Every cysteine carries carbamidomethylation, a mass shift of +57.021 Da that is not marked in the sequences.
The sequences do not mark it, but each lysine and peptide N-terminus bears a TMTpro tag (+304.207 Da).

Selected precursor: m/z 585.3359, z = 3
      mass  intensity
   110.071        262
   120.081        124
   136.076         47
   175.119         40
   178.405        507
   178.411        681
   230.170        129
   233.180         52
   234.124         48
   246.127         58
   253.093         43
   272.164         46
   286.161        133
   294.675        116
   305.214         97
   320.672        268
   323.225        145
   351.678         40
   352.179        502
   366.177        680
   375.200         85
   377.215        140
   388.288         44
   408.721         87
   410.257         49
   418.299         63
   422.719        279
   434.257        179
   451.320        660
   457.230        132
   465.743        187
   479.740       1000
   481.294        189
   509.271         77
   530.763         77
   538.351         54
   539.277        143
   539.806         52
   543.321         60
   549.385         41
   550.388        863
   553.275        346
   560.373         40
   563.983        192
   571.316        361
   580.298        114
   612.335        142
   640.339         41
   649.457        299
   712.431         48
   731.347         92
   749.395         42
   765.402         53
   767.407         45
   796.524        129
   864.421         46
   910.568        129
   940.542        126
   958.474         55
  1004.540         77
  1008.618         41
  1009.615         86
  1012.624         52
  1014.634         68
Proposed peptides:
  EHCLNFVVK - almost certain, 99%
Modified residues: only the fixed ones | Formula: C67[13C]14H130N16[15N]4O20S | Precursor mass error: +0.9 ppm | Intensity explained: 53% | Backbone bonds with an ion: 8 of 8 | Observed mass: 1752.986 Da | Order not fixed by the main ion series: none
Interpreted peaks: y1 at 451.320 | y2 at 550.388 | y3 at 649.457 | y4 at 796.524 | y5 at 910.568 | b1 at 434.257 | b2 at 571.316 | b2(2+) at 286.161 | b3 at 731.347 | b3(2+) at 366.177 | b4(2+) at 422.719 | b5 at 958.474 | b5(2+) at 479.740 | b6(2+) at 553.275 | a2 at 543.321 | int(LNF) at 375.200 | imm(H) at 110.071 | imm(F) at 120.081 | cleaved tag at 305.214

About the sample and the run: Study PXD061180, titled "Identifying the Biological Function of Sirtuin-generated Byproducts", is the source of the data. This one is from Homo sapiens. The sample: strain: HCT116; material: cell lysate; extract: soluble fraction after 48-58 °C heat gradient; multiplexed treatments: water control, O-acetyl-ADP-ribose, ADP-ribose, nicotinamide, NAD, AMP (1 mM each). The digestion used trypsin. Peptides were fragmented with HCD and the spectra were recorded on Orbitrap Fusion Lumos.